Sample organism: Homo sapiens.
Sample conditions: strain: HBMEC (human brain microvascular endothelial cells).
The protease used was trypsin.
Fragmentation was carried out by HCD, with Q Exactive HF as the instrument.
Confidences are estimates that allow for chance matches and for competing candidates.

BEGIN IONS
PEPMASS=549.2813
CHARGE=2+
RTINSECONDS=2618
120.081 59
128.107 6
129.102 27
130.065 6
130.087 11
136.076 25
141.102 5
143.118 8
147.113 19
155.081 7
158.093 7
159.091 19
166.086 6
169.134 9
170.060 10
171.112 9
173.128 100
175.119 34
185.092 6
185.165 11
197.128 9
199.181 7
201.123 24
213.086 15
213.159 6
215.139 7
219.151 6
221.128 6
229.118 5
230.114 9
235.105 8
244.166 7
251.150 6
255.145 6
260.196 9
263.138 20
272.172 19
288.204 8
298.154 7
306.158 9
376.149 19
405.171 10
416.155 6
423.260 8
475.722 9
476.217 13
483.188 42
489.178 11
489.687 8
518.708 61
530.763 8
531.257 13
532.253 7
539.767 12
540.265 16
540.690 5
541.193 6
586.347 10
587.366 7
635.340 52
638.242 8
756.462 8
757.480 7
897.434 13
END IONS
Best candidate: SIFDPDYIK
Posterior probability: 0.99
Mods: none
Chemical formula: C52H76N10O16
Calculated monoisotopic mass: 1096.5441 Da
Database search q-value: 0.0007
From protein: Rho GTPase-activating protein 29 (ARHGAP29, Q52LW3)
Residues: 38-46
Species: Homo sapiens
Neutral mass: 1096.548 Da
Order not fixed by the main ion series: S1-I2, F3-D4, P5-D6
Labelled peaks:
y1+ +K 147.113
y2+ +I 260.196
y3+ +Y 423.260
y5+ +PD 635.340
y7+ +FD 897.434
b2+ +SI 201.123
y1-H2O+ 129.102
y1-NH3+ 130.087
a2+ 173.128
internal-PDY 376.149
immonium F 120.081
immonium Y 136.076